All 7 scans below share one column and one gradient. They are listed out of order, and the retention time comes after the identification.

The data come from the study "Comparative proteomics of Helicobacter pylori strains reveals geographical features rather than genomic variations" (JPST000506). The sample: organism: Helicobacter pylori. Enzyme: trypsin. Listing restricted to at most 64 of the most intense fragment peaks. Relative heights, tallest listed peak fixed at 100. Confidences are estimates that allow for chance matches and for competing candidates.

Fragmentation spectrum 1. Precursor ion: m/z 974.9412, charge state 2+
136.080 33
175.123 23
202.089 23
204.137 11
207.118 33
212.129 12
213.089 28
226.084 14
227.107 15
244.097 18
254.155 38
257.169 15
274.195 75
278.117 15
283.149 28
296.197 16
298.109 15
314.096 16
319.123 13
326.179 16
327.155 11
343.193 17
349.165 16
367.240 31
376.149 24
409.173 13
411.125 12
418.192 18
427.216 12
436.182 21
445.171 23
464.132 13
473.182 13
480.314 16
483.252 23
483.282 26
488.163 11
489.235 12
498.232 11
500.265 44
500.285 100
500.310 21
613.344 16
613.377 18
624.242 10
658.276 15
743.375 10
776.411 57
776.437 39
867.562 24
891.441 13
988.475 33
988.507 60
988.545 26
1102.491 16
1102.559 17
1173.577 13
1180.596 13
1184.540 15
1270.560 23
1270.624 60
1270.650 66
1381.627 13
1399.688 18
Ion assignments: 175.123 = y1 | 207.118 = a2 | 257.169 = y2-17 | 274.195 = y2 | 349.165 = b3 | 376.149 = internal PDY | 436.182 = b4 | 445.171 = internal NSNE | 483.252 = y4-17 | 489.235 = internal PDYI | 500.285 = y4 | 613.377 = y5 | 776.437 = y6 | 891.441 = y7 | 988.507 = y8 | 1102.559 = y9 | 1173.577 = y10 | 1270.650 = y11 | 1381.627 = y12-18 | 1399.688 = y12
Putative peptide: AYNSNEPANPDYIPEVR - confident
Retention time: 27.8 min

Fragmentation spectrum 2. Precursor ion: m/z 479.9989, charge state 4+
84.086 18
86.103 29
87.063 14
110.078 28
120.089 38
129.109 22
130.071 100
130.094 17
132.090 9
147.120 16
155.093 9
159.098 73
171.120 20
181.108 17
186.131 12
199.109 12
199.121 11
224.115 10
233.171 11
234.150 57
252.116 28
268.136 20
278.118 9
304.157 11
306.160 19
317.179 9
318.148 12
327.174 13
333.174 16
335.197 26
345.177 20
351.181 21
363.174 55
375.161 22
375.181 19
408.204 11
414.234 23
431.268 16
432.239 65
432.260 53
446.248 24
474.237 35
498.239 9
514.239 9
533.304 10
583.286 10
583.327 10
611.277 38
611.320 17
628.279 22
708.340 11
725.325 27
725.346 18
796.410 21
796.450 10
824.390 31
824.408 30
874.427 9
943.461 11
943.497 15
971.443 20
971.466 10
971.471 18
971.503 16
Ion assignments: 159.098 = y3-18^2 | 234.150 = y2 | 278.118 = internal GYG | 306.160 = b6^2 | 317.179 = y3-18 | 318.148 = b3 | 335.197 = y3 | 351.181 = y6-18^2 | 363.174 = b7^2 | 375.161 = b4 | 408.204 = y7-18^2 | 414.234 = y4-18 | 432.239 = y4 | 446.248 = a5 | 474.237 = b5 | 533.304 = y5 | 611.277 = b6 | 708.340 = b7-17 | 725.346 = b7 | 796.410 = a8 | 824.408 = b8 | 943.497 = a9 | 971.471 = b9
Putative peptide: PGYGVHNVFINWTPTSK - confident
Retention time: 105.7 min

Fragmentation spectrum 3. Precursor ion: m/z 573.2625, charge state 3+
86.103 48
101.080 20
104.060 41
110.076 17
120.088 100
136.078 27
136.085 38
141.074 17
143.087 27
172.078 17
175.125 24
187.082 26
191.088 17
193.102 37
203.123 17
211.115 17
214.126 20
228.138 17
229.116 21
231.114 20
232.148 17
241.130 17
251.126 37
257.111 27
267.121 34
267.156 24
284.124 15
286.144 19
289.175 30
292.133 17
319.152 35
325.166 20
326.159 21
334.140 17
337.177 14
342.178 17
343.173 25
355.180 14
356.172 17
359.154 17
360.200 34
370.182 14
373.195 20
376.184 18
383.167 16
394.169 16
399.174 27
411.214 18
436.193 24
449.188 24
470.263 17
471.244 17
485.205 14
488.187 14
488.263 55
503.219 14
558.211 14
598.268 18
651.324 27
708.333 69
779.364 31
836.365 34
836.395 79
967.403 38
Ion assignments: 136.078 = immonium Y | 175.125 = y1 | 232.148 = y2 | 286.144 = b3 | 292.133 = internal AGY | 326.159 = y5^2 | 343.173 = y3-17 | 360.200 = y3 | 383.167 = b4-17 | 471.244 = y4-17 | 488.263 = y4 | 651.324 = y5 | 708.333 = y6 | 779.364 = y7 | 836.395 = y8 | 967.403 = y9
Putative peptide: GEVNGFFMGAGYQQGR - confident
Retention time: 76.9 min

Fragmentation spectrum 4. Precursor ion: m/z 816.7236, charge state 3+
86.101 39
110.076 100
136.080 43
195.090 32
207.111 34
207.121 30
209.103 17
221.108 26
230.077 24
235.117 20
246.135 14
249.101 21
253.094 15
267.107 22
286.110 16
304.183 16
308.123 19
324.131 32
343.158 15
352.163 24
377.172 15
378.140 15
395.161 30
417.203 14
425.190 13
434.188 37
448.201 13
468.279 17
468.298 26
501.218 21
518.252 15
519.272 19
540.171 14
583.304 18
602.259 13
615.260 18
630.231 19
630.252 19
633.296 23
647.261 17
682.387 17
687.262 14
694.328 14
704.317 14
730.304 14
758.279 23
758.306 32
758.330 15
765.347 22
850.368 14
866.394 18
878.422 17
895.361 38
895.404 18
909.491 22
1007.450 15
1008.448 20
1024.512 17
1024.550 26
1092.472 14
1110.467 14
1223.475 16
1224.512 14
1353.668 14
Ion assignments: 207.111 = a2 | 235.117 = b2 | 324.131 = internal DHA | 343.158 = internal IN[+0.9840]N | 352.163 = internal VDH | 395.161 = internal HEQ | 417.203 = internal ISES | 448.201 = b7^2 | 468.298 = y4 | 501.218 = b4 | 583.304 = y5 | 602.259 = a5 | 630.252 = b5 | 647.261 = b11-18^2 | 682.387 = y6 | 704.317 = b12-17^2 | 730.304 = a6 | 758.306 = b6 | 895.361 = b7 | 909.491 = y8 | 1008.448 = b8 | 1024.550 = y9 | 1224.512 = b10 | 1353.668 = y12
Putative peptide: AYEHEQHISESIN[+0.9840]NIVDHAIK - probable or AYEHEQHISESINN[+0.9840]IVDHAIK - unlikely
Retention time: 14.7 min

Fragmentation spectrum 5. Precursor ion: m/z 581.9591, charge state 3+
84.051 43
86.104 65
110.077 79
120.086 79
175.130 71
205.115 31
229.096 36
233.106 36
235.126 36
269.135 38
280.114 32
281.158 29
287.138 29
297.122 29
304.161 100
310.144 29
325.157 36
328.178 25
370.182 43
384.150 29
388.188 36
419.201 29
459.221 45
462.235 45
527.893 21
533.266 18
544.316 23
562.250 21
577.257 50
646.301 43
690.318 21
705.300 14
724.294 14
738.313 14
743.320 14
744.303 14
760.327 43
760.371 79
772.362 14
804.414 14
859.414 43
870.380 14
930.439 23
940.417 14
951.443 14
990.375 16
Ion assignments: 287.138 = y2-17 | 304.161 = y2 | 370.182 = b4-18 | 388.188 = b4 | 419.201 = y3 | 459.221 = b5 | 646.301 = y5 | 743.320 = y6-17 | 760.371 = y6 | 859.414 = y7 | 930.439 = y8
Putative peptide: TSAQAINQAVNNLN[+0.9840]ER - confident
Retention time: 39.6 min

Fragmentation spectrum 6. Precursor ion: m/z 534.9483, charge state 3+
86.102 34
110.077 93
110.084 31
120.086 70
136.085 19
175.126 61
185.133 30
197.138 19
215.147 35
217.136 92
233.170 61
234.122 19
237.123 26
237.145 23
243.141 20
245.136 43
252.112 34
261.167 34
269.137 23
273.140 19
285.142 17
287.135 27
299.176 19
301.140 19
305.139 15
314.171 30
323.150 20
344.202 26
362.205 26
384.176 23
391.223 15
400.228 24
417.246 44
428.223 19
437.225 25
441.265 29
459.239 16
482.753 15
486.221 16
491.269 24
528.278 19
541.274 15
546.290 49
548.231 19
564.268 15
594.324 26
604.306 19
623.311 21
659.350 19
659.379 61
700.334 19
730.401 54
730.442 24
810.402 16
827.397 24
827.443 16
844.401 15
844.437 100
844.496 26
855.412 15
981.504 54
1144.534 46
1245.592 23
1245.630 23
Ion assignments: 185.133 = internal AL | 217.136 = a2 | 245.136 = b2 | 252.112 = internal HN | 287.135 = y2-17 | 299.176 = internal NAL | 314.171 = internal ALE | 323.150 = internal HNA | 344.202 = internal FIT-18 | 362.205 = internal FIT | 400.228 = y3-17 | 417.246 = y3 | 428.223 = b7-18^2 | 437.225 = b7^2 | 441.265 = b4-18 | 482.753 = y8-17^2 | 491.269 = y8^2 | 528.278 = y4-18 | 546.290 = y4 | 564.268 = y9-17^2 | 604.306 = b5-18 | 623.311 = y10^2 | 659.379 = y5 | 730.401 = y6 | 827.443 = y7-17 | 844.437 = y7 | 855.412 = b7-18 | 981.504 = y8 | 1144.534 = y9 | 1245.630 = y10
Putative peptide: PFITYHNALEIER - confident
Retention time: 64.5 min

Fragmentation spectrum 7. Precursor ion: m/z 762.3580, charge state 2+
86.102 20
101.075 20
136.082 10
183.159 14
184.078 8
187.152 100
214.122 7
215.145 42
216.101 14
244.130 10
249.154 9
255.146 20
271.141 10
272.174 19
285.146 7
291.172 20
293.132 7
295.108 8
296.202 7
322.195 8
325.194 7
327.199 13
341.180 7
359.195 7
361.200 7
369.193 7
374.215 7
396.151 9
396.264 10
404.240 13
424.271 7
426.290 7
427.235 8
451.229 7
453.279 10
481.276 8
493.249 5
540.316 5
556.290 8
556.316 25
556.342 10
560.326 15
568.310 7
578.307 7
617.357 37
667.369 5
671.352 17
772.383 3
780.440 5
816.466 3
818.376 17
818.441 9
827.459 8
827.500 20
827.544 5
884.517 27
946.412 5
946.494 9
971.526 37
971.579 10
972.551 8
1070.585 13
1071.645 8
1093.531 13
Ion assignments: 216.101 = b2 | 255.146 = y2-17 | 272.174 = y2 | 369.193 = y3-17 | 556.316 = y5 | 671.352 = y6 | 818.441 = y7 | 946.494 = y8 | 1093.531 = y9
Putative peptide: TNNTFQFN[+0.9840]GINPR - confident
Retention time: 45.6 min